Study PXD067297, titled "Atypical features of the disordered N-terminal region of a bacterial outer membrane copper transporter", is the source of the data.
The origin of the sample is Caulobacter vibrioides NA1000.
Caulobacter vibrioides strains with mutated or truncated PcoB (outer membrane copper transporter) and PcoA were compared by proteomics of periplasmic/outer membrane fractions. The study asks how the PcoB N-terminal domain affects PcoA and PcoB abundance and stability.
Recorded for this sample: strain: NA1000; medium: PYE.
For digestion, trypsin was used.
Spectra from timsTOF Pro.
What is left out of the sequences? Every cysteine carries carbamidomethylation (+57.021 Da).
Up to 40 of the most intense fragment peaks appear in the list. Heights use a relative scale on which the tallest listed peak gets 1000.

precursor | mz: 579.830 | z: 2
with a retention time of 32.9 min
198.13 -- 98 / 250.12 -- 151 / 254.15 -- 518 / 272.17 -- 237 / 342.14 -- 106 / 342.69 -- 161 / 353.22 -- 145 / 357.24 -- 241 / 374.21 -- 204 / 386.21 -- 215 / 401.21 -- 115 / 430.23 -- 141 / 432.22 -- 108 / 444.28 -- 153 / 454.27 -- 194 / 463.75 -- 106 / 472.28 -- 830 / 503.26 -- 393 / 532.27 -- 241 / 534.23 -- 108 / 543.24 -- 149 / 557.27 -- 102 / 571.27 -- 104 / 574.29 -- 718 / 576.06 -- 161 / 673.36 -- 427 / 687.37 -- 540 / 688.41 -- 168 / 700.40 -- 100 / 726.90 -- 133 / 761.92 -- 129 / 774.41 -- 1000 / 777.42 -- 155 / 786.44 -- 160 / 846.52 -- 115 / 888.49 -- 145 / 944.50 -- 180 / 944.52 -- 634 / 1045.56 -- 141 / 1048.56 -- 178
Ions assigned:
254.15: b3-H2O
374.21: y4
444.28: a5
454.27: b5-H2O
463.75: y10-H2O++
472.28: b5
503.26: y5
557.27: y6-NH3
574.29: y6
687.37: y7
774.41: y8
944.52: y10
1045.56: y11
Top hit: LTGLSLAEAGAR
How sure: 99%
Chemical formula: C49H87N15O17
Matched intensity: 56%
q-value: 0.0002
Protein: ECF RNA polymerase sigma factor SigF (sigF, A0A0H3CCX2)
Location: 140-151